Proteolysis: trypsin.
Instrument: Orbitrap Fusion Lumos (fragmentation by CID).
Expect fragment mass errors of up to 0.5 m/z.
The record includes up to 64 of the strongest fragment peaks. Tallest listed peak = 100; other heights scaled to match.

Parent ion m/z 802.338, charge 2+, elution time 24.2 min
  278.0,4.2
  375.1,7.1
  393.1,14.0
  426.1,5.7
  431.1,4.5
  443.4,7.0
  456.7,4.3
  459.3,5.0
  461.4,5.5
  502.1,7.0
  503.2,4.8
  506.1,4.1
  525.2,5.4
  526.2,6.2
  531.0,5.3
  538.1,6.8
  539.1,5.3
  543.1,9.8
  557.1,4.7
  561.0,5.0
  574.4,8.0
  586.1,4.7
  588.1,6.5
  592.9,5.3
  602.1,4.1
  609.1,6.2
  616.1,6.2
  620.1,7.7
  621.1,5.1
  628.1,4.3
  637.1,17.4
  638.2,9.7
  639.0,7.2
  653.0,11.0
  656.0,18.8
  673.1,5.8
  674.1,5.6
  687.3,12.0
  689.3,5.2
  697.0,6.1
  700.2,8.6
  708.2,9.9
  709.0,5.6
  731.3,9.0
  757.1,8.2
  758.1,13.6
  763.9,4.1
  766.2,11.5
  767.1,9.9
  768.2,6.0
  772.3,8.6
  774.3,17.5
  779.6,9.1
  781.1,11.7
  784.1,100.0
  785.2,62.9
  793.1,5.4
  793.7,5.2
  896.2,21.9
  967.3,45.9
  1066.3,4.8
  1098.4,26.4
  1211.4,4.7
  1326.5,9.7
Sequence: YNDLMADQDYNNK
Probability: 99%
Mods: none | Elemental formula: C67H98N18O26S | Intensity explained: 30% | Cleavages seen: 8 of 12 | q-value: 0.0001 | Stretches of unproven order: Y1-N2, Y10-K13
Peak identities: y4 (538.1), y5 (653.0), y6 (781.1), y7 (896.2), y8 (967.3), y9 (1098.4), y11 (1326.5), b2 (278.0), b3 (393.1), b4 (506.1), b5 (637.1), b6 (708.2), b9 (1066.3), b5-NH3 (620.1), a5 (609.1), b6+i (709.0)